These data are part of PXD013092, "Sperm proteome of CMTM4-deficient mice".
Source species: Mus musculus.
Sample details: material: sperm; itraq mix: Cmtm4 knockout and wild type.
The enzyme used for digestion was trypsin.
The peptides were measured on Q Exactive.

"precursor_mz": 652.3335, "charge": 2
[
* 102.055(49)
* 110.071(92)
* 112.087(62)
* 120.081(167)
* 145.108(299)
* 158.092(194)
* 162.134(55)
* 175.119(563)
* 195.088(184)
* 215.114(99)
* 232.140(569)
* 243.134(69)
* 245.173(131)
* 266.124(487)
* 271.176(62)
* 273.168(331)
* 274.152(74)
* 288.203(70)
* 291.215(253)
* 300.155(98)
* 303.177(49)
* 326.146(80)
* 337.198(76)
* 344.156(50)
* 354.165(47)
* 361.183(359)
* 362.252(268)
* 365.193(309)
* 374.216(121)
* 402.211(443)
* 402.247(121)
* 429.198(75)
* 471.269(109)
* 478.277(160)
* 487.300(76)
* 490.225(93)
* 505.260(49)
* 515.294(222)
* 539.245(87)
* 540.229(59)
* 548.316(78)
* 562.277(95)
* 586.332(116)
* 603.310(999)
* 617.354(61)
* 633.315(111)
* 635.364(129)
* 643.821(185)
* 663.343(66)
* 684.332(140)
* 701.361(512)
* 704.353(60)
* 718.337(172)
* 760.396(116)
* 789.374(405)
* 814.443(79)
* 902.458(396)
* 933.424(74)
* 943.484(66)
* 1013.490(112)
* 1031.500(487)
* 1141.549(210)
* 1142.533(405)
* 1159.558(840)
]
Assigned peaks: 175.119 (y1 +R); 232.140 (y2 +G); 361.183 (y3 +E); 490.225 (y4 +E); 603.310 (y5 +I); 718.337 (y6 +D); 789.374 (y7 +A); 902.458 (y8 +I); 1031.500 (y9 +E); 273.168 (b1 +(itraq4)-Q); 402.211 (b2 +E); 515.294 (b3 +I); 586.332 (b4 +A); 701.361 (b5 +D); 814.443 (b6 +I); 943.484 (b7 +E); 158.092 (y1-NH3); 215.114 (y2-NH3); 344.156 (y3-NH3); 1013.490 (y9-H2O); 684.332 (b5-NH3); 245.173 (a1); 374.216 (a2); 487.300 (a3); 643.821 (precursor-NH3^2); 243.134 (EI internal); 300.155 (IAD internal); 429.198 (EIAD internal); 102.055 (imm E); 112.087 (imm R-NH3); 145.108 (tag ion)
First choice: (itraq4)-QEIADIEEGR
Assignment confidence: 99%
Mods: an iTRAQ 4-plex tag on the N-terminus; Calculated monoisotopic mass: 1302.6537 Da; Mass error: -1.0 ppm; Bond coverage: 9 of 9; Measured neutral mass: 1302.652 Da